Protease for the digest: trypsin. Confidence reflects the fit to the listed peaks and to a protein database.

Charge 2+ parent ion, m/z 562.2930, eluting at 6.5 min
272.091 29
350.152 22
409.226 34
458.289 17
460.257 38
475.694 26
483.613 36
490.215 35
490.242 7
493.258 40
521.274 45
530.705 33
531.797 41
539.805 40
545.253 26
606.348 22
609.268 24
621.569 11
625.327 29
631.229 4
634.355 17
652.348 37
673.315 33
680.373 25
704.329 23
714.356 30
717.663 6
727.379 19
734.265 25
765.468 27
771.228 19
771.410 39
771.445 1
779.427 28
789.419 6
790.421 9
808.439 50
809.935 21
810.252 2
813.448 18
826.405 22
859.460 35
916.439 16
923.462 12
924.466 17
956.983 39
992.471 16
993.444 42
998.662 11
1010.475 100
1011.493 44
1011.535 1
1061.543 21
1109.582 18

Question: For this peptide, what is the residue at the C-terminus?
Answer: Lysine (K)

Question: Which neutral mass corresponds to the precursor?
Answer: 1122.571 Da [(m/z − 1.00728) × 2].

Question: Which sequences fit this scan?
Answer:
1. ISDSSIM(ox)NIK (firm, 99%)

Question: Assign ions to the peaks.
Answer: 490.215 [b5], 521.274 [y4], 634.355 [y5], 790.421 [y7-18], 808.439 [y7], 923.462 [y8], 992.471 [y9-18], 993.444 [y9-17], 1010.475 [y9]

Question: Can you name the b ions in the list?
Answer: b5.

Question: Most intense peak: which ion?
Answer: The peak at m/z 1010.475 belongs to y9, i.e. the last 9 residues (SDSSIMNIK), charge 1+.

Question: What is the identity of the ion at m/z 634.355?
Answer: m/z 634.355 is labelled y5, which refers to the last 5 residues (IMNIK), charge 1+.